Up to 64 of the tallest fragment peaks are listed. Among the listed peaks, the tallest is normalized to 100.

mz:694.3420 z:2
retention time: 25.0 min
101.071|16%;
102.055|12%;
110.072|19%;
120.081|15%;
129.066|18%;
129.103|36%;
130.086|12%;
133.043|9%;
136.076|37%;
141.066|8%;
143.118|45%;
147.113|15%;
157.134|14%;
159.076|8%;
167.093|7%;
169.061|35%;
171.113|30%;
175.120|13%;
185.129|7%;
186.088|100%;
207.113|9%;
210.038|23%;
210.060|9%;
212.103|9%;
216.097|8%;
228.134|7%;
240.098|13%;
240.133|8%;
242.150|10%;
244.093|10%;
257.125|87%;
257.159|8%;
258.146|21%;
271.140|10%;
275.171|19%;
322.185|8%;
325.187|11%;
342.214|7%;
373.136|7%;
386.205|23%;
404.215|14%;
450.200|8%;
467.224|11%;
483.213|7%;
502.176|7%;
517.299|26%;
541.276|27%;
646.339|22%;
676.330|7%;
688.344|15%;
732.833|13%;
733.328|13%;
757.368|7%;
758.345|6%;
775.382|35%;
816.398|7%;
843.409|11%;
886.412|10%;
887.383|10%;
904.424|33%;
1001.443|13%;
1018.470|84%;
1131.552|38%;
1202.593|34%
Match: GQALNEEELEQK
Posterior probability: 99%
PTMs: none | Formula: C57H94N16O24 | Precursor error: +4.9 ppm | Bond coverage: 10 of 11 | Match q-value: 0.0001 | From protein: Protein phosphatase inhibitor IPP2 (TGGT1_232760, A0A125YXL4) | Position in protein: 102-113 | Neutral mass: 1386.669 Da
Assignments: 147.113: y1, 275.171: y2, 404.215: y3, 517.299: y4, 646.339: y5, 775.382: y6, 904.424: y7, 1018.470: y8, 1131.552: y9, 1202.593: y10, 186.088: b2, 257.125: b3, 129.103: y1-H2O, 130.086: y1-NH3, 257.159: y2-H2O, 258.146: y2-NH3, 386.205: y3-H2O, 757.368: y6-H2O, 886.412: y7-H2O, 1001.443: y8-NH3, 169.061: b2-NH3, 240.098: b3-NH3, 467.224: b5-NH3, 157.134: int AL-CO, 185.129: int AL, 216.097: int NE-CO, 228.134: int LN, 244.093: int NE, 373.136: int NEE, 502.176: int NEEE, 101.071: Q immonium, 102.055: E immonium

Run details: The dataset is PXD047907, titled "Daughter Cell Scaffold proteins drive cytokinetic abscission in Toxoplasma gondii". The sample was obtained from Toxoplasma gondii GT1. Peptides were generated by digestion with trypsin. Analysis was carried out on Q Exactive.